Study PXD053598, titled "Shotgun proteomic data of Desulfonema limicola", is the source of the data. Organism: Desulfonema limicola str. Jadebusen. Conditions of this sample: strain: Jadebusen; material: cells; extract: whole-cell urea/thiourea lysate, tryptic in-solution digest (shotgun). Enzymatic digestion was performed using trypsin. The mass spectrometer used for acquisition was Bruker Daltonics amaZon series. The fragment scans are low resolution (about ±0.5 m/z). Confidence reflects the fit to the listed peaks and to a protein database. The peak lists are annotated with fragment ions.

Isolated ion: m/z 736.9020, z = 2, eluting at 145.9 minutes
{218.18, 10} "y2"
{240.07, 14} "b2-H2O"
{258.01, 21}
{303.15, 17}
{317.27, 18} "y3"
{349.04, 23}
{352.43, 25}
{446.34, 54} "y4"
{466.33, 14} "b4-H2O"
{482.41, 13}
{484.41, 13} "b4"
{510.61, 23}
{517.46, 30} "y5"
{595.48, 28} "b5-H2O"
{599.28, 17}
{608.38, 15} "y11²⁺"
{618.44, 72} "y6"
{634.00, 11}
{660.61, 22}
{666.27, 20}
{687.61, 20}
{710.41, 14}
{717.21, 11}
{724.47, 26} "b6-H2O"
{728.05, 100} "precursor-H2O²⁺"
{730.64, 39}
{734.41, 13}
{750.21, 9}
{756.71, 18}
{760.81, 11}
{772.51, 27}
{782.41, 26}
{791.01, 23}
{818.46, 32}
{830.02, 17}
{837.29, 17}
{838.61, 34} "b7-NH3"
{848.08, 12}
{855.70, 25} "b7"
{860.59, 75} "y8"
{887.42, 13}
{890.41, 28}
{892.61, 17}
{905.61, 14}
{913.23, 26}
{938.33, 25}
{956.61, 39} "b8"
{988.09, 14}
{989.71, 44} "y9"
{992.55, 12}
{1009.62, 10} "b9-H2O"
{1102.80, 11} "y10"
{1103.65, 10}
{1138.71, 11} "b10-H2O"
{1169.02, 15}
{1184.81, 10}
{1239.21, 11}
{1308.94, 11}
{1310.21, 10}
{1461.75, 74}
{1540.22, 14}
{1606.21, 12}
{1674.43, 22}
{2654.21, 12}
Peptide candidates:
1) EQILEEITAEVAK	99%
Modifications: none; Formula: C64H109N15O24; Monoisotopic mass: 1471.7770 Da; Bond coverage: 9 of 12; Residues whose order the peaks leave open: E1-Q2, E6-I7, A12-K13